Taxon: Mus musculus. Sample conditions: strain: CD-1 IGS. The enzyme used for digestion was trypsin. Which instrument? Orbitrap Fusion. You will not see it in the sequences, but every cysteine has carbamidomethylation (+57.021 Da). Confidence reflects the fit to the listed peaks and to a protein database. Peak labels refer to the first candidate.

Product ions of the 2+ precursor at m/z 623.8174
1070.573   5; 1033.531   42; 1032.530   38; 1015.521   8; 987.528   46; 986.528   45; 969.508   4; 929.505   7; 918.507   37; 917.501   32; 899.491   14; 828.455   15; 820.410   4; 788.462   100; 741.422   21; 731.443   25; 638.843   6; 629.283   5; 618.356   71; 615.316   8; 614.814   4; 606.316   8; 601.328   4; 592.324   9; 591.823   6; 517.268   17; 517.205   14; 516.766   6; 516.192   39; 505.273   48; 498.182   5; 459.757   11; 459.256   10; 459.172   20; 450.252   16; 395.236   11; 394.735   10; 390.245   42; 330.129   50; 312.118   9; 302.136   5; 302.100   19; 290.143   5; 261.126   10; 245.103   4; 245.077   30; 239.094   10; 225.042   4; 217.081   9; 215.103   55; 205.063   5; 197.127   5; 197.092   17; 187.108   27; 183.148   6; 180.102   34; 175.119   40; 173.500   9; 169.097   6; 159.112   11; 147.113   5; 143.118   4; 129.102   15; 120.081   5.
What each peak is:
ion	m/z
y1 +R	175.119
y3 +SK	390.245
y4 +D	505.273
y5 +L	618.356
y6 +L	731.443
y7 +G	788.462
y7++	394.735
y8 +E	917.501
y8++	459.256
y9 +D	1032.530
y9++	516.766
b2 +[+27.9949]-SV	215.103
b3 +D	330.129
b4 +E	459.172
b5 +G	516.192
b6 +L	629.283
y5-NH3	601.328
y8-H2O	899.491
y8-H2O++	450.252
b2-H2O	197.092
b3-H2O	312.118
b5-H2O	498.182
a2	187.108
a3	302.136
precursor-H2O++	614.814
int(DE-CO)	217.081
int(DE)	245.077
int(DEG)	302.100
y8 iso1	918.507
y9 iso1	1033.531
Sequences that fit:
1. [+27.9949]-SVDEGLLDSKR (0.85)
2. none of these (0.15)
Theoretical neutral mass: 1245.6201 Da
Precursor error: +0.1 ppm
Matched intensity: 68%
Bonds covered: 8 of 10
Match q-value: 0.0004
From protein: Guanidino acid hydrolase, mitochondrial (Agmat, A2AS89)
Location: 214-224
Organism: Mus musculus
Measured neutral mass: 1245.620 Da
Residues whose order the peaks leave open: S1-V2, S9-K10